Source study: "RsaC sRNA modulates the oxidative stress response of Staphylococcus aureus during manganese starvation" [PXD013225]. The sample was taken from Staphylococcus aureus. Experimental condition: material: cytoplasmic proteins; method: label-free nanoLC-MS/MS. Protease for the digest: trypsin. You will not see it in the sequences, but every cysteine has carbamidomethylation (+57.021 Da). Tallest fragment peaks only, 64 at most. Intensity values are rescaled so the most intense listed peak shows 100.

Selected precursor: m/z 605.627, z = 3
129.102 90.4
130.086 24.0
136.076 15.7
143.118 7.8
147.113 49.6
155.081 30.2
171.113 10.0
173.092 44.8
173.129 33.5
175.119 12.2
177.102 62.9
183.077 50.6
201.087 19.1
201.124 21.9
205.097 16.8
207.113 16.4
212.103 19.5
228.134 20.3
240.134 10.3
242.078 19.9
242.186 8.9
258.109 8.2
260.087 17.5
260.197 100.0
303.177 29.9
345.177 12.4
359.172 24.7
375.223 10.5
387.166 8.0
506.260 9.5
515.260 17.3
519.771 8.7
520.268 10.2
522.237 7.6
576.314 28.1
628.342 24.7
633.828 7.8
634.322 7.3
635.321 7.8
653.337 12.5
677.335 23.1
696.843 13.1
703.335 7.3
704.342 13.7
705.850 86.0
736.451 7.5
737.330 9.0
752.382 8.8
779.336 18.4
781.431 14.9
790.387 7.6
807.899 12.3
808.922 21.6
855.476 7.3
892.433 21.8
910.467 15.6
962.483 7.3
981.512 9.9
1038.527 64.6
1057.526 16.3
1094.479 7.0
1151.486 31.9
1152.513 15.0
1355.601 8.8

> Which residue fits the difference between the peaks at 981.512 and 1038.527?
A gap of 57.015 fits glycine (G), residue mass 57.021.

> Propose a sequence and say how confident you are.
EAGFGSDLGAEKFMDIK (confident, 99%)

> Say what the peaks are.
m/z 260.197: y2
m/z 129.102: y1-H2O
m/z 705.850: y13²⁺
m/z 1038.527: y9
m/z 177.102: int GF-CO
m/z 183.077: b2-H2O
m/z 147.113: y1
m/z 173.092: a2
m/z 576.314: y10²⁺
m/z 130.086: y1-NH3
m/z 677.335: y12²⁺
m/z 242.078: int GSD-H2O
m/z 201.087: b2
m/z 260.087: int GSD
m/z 205.097: int GF
m/z 910.467: y7
m/z 781.431: y6
m/z 696.843: y13-H2O²⁺
m/z 653.337: y5
m/z 807.899: y15²⁺
m/z 375.223: y3
m/z 520.268: y9²⁺+i
m/z 171.113: int LG
m/z 981.512: y8
m/z 506.260: y4
m/z 242.186: y2-H2O
m/z 519.771: y9²⁺
m/z 258.109: b3
m/z 387.166: b4-H2O
m/z 635.321: y5-H2O
m/z 633.828: y11²⁺
m/z 143.118: int LG-CO
m/z 522.237: int KFMD

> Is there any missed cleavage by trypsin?
Uncut after K12; total 1.

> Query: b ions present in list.
b2 and b3.

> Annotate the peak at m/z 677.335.
m/z 677.335 = y12²⁺; the last 12 residues (SDLGAEKFMDIK), charge 2+.

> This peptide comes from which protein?
Formate--tetrahydrofolate ligase (fhs, Q99TD2), residues 298 to 314.